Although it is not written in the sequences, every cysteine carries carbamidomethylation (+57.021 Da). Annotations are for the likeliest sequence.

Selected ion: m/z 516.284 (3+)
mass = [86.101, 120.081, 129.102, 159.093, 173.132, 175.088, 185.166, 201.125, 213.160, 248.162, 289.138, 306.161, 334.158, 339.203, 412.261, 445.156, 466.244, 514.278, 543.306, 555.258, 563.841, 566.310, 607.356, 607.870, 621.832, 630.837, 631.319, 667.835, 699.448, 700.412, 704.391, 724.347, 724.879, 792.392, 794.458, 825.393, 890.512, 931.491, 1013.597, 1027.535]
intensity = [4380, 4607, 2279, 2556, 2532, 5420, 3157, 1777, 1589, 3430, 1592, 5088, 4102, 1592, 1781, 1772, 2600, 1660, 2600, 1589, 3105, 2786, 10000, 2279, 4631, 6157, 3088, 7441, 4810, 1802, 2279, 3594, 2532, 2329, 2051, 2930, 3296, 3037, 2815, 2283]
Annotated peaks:
120.081,imm(F)
129.102,y1-H2O
159.093,imm(W)
248.162,y2
306.161,a2
334.158,b2
339.203,int PQI
563.841,y10^2
607.356,y11^2
699.448,y6
700.412,y12^2
1013.597,y9
Candidate sequences:
1. FWSLGEKPQILTK (prob. 0.99)
Modifications: none | Elemental formula: C74H115N17O19 | Calculated mass: 1545.8555 Da | Cleavages seen: 6 of 12 | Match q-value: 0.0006 | Protein match: Matrix-remodeling-associated protein 5 (MXRA5, Q9NR99) | Neutral mass: 1545.830 Da

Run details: Sampled organism(s): Homo sapiens. The peptides come from proteins digested with trypsin. Instrument | TripleTOF 5600.